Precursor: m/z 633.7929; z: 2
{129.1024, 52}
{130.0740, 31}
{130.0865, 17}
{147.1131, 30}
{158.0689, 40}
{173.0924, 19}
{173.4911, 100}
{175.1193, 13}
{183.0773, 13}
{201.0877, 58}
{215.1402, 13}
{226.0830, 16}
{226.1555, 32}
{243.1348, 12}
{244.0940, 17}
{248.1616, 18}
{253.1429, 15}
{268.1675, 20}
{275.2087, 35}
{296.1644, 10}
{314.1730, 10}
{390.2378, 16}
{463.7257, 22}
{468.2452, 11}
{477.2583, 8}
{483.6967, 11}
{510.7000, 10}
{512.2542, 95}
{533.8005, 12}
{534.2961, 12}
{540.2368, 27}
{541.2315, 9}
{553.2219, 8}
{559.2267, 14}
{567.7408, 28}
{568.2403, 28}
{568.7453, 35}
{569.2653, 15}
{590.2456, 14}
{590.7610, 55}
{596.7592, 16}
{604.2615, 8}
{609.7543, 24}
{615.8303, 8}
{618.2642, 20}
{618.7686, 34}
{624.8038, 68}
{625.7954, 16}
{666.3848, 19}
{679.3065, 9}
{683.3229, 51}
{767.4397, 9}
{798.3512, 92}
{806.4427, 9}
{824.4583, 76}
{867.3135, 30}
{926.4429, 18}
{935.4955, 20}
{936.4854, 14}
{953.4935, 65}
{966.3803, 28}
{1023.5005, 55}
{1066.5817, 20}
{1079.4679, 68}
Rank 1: ENPKDYC[Carboxymethyl]IAR
Confidence in the match: near certain
Competing matches: none
Modified residues: carboxymethylation on C7; Molecular formula: C53H83N15O19S; Theoretical neutral mass: 1265.5710 Da; Error: +0.2 ppm; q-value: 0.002; Source protein: Afadin (AFDN, P55196); Residues: 290-299
Labelled peaks:
ion	m/z
y1	175.1193
y5	683.3229
y6	798.3512
y7	926.4429
y7++	463.7257
y8	1023.5005
y8++	512.2542
y9++	569.2653
b2	244.0940
b2-H2O	226.0830
Probably co-isolated: EAIEGTYIDKK, 2+, precursor 633.83. Ions: y1 147.1131, b2 201.0877, y2 275.2087, b3 314.1730, y3 390.2378, y5 666.3848, y7 824.4583, y8 953.4935, y9 1066.5817

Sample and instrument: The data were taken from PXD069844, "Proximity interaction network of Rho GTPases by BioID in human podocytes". The origin of the sample is Homo sapiens. BioID proximity labelling in immortalized human podocytes with BirA-tagged RhoA, Rac1 and Cdc42 baits. Baits cover wild-type, nucleotide-free and constitutively active forms to map interactors of each nucleotide state. Conditions of this sample: material: immortalized podocytes, streptavidin pulldown; treatment: BioID bait Rac1; genotype: wild type. Enzyme used for proteolysis: trypsin. What were the spectra measured on? Orbitrap Fusion.